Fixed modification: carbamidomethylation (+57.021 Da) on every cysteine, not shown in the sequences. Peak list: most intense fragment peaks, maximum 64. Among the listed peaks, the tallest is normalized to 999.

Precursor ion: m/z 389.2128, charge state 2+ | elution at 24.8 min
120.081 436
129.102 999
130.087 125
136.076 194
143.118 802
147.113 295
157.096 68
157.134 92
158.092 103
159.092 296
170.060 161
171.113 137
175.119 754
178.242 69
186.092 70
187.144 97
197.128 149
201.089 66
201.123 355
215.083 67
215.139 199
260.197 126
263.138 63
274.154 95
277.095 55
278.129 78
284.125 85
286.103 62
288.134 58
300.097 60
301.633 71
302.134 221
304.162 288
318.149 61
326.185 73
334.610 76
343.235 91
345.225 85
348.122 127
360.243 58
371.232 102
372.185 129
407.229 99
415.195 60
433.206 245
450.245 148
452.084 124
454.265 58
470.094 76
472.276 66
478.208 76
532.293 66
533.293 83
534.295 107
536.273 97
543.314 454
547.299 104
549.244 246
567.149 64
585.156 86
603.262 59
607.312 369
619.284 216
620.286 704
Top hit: GLAEM(+15.99)LK
Assignment confidence: 0.98
Mods: oxidation on M5
Formula: C33H60N8O11S
Error: +1.1 ppm
Matched intensity: 36%
Bond coverage: 5 of 6
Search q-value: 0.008
Observed mass: 776.411 Da
Fragment matches: 147.113 (y1); 260.197 (y2); 407.229 (y3); 536.273 (y4); 607.312 (y5); 304.162 (y5 2+); 171.113 (b2); 129.102 (y1-H2O); 130.087 (y1-NH3); 343.235 (y3-CH4SO); 472.276 (y4-CH4SO); 543.314 (y5-CH4SO); 143.118 (a2); 348.122 (int(AEM(+15.99)))

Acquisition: Sample: Moorella thermoacetica ATCC 39073. Conditions of this sample: strain: ATCC 39073. Digest: trypsin. The fragmentation method was HCD, and the measurements were made on Orbitrap Fusion Lumos.